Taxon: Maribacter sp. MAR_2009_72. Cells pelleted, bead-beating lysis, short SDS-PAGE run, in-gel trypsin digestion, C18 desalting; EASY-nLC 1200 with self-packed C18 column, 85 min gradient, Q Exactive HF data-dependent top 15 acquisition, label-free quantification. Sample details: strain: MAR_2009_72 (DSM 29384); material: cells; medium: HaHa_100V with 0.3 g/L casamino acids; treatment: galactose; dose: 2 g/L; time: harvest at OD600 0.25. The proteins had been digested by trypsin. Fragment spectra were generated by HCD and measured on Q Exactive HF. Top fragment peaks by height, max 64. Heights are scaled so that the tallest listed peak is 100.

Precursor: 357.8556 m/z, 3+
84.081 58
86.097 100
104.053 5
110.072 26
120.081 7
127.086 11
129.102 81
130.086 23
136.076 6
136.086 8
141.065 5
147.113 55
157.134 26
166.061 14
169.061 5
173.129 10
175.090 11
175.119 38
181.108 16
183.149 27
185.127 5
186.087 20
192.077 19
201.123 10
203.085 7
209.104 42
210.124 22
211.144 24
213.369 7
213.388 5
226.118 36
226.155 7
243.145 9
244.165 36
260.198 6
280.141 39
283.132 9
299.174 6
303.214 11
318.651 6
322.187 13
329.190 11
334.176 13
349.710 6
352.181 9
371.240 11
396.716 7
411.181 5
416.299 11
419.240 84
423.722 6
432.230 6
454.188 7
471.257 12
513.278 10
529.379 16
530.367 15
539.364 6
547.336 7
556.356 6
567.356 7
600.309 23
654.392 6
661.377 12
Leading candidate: AHAMNKPFR
Probability: 0.99
Mods: none
Calculated mass: 1070.5444 Da
Error: +0.6 ppm
Share of listed intensity explained: 37%
Cleavages seen: 8 of 8
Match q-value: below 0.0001
Precursor neutral mass: 1070.545 Da
Order not fixed by the main ion series: none
What each peak is:
Imm-K-NH3	84.081
Imm-M	104.053
Imm-H	110.072
Imm-F	120.081
y1	175.119
a2	181.108
b2	209.104
y3++	210.124
b3	280.141
b6-NH3++	318.651
y2	322.187
y8+++	334.176
precursor-NH3+++	352.181
y6++	396.716
b4	411.181
y3	419.240
y7-NH3++	423.722
y7++	432.230
internal-HAMN	454.188
y4	547.336
y5	661.377